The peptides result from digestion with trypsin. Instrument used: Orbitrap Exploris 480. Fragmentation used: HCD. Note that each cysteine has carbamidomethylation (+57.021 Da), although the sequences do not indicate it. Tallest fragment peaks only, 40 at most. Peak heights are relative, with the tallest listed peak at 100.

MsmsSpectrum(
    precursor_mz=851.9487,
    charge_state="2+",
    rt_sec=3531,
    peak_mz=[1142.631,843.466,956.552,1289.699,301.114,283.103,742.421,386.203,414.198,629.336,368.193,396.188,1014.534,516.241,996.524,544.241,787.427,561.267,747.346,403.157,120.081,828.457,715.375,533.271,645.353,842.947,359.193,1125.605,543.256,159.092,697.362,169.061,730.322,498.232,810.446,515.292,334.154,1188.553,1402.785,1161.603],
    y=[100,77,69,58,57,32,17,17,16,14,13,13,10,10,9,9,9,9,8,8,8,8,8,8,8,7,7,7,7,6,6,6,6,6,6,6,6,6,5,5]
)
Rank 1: EGNLFWITLNRPDK
Chance of being right: 99%
Monoisotopic mass: 1701.8839 Da
Precursor mass error: -0.6 ppm
Backbone bonds with an ion: 10 of 13
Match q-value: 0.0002
Neutral mass: 1701.883 Da
Peak assignments:
y9	1142.63
y7	843.47
y8	956.55
y10	1289.70
b3	301.11
b3-H2O	283.10
y6	742.42
a4	386.20
b4	414.20
y5	629.34
b4-H2O	396.19
b5-NH3	544.24
y13++	787.43
b5	561.27
b6	747.35
immonium F	120.08
a5	533.27
y10++	645.35
p-H2O++	842.95
y3	359.19
y9-NH3	1125.61
b5-H2O	543.26
immonium W	159.09
b2-H2O	169.06
b6-NH3	730.32
y4	515.29
internal-FW	334.15
y11	1402.79